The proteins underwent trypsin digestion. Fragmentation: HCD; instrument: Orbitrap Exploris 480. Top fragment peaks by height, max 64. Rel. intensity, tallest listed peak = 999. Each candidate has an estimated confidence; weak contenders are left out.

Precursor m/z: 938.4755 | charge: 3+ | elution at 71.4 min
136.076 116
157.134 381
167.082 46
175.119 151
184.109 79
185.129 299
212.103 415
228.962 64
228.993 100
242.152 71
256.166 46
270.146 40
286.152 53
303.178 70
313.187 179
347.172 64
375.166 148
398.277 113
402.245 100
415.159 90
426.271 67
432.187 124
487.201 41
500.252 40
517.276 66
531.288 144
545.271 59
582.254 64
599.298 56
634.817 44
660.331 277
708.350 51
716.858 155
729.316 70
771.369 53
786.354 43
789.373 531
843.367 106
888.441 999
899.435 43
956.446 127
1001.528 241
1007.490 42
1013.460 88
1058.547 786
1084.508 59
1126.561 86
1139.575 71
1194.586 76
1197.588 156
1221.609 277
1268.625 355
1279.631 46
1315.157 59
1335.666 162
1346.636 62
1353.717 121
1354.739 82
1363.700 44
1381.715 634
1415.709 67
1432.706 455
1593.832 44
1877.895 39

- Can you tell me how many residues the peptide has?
  It has 26 residues.

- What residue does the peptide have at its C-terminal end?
  R, that is, arginine.

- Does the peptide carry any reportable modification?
  Negative.

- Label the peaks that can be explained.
  175.119 is y1 +R, 303.178 is y2 +Q, 402.245 is y3 +V, 531.288 is y4 +E, 660.331 is y5 +E, 789.373 is y6 +E, 888.441 is y7 +V, 1001.528 is y8 +I, 1058.547 is y9 +G, 1221.609 is y10 +Y, 1335.666 is y11 +N, 1432.706 is y12 +P, 716.858 is y12++, 1007.490 is y17++, 1194.586 is y21++, 1279.631 is y23++ +GL, 1315.157 is y24++ +A, 185.129 is b2 +AL, 256.166 is b3 +A, 313.187 is b4 +G, 426.271 is b5 +L, 1139.575 is b12, 1268.625 is b13 +E, 634.817 is b13++, 1381.715 is b14 +L, 286.152 is y2-NH3, 771.369 is y6-H2O, 708.350 is y12-NH3++, 1363.700 is b14-H2O, 1197.588 is b23-H2O++, 157.134 is a2, 398.277 is a5, 1353.717 is a14, 184.109 is int(PN-CO), 212.103 is int(PN), 242.152 is int(LAG), 375.166 is int(PNY), 432.187 is int(PNYG), 487.201 is int(VEEE), 545.271 is int(PNYGI), 136.076 is immonium Y

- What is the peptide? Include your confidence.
  ALAGLGGIFHSDELPNYGIVEEEVQR (confidence 99%)

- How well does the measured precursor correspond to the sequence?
  The error is +0.5 ppm, given a calculated m/z of 938.4750.

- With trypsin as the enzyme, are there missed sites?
  It has none.

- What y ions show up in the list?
  y1, y2, y3, y4, y5, y6, y7, y8, y9, y10, y11, y12, y17, y21, y23 and y24.